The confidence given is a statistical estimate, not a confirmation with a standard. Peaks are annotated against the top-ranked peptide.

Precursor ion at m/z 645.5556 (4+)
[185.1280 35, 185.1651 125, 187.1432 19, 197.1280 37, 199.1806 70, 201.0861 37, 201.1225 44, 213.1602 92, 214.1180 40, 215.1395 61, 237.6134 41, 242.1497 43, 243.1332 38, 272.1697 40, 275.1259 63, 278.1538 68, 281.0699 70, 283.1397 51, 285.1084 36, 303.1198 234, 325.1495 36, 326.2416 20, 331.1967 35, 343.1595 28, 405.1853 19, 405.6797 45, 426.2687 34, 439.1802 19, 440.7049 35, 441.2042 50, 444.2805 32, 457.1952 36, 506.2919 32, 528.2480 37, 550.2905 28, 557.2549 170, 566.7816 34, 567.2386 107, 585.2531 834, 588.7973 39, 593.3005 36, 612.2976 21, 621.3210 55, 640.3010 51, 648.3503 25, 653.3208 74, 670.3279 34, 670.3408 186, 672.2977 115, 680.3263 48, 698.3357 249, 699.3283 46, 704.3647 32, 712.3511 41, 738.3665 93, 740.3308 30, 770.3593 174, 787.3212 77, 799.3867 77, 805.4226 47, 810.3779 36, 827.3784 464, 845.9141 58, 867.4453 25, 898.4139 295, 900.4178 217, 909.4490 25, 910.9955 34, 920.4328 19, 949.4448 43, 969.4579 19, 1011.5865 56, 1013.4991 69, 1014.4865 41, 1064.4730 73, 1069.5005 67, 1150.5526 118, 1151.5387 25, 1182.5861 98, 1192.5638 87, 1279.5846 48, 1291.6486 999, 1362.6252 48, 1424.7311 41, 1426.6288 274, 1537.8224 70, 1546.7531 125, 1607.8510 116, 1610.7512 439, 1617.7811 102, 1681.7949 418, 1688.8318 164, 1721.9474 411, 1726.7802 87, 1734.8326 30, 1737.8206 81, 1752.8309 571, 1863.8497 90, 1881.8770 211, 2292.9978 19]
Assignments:
185.1280,internal-AI
201.0861,internal-EA
214.1180,internal-AAA
215.1395,internal-IE-CO
242.1497,internal-QI
243.1332,internal-IE
275.1259,a2
278.1538,y2
283.1397,internal-PGQ
285.1084,b2-H2O
303.1198,b2
343.1595,internal-EAAA
405.1853,b7-H2O++
405.6797,b7-NH3++
439.1802,b4-H2O
440.7049,b8-H2O++
441.2042,b8-NH3++
457.1952,b4
528.2480,y4
557.2549,a5
566.7816,y10-H2O++
567.2386,b5-H2O
585.2531,b5
640.3010,y11++
670.3408,a6
672.2977,y6
680.3263,b6-H2O
698.3357,b6
738.3665,y13-CH4SO++
770.3593,y13++
787.3212,y7
799.3867,a7
827.3784,b7
898.4139,b8
900.4178,y8
969.4579,b9
1013.4991,y9
1150.5526,y10
1151.5387,b21++
1279.5846,y11
1362.6252,y12-CH4SO
1426.6288,y12
1546.7531,y14-CH4SO
1610.7512,y14
1681.7949,y15
1688.8318,y16-CH4SO
1734.8326,y16-H2O
1752.8309,y16
1863.8497,y17-H2O
1881.8770,y17
What it could be:
  (fo)-HHPGQIEAAAIM(ox)EHILDGSSYMK [90%]
Modified residues: formylation on the N-terminus and oxidation on M12
Formula: C111H171N31O36S2
Matched intensity: 64%
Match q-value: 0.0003
Observed mass: 2578.193 Da
Order not shown by the fragments: H1-H2, P3-G4, G18-S19, S20-Y21, M22-K23

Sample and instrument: The sample analysed here came from Arabidopsis thaliana. Sample details: strain: Col-0; material: root; treatment: biotin 150 µM, 1 h; extract: streptavidin pull-down of biotinylated proteins. The digesting enzyme was trypsin. Acquisition instrument: Q Exactive HF. Peaks come from MaxQuant's processed lists, in which most multiply charged fragments are given as 1+.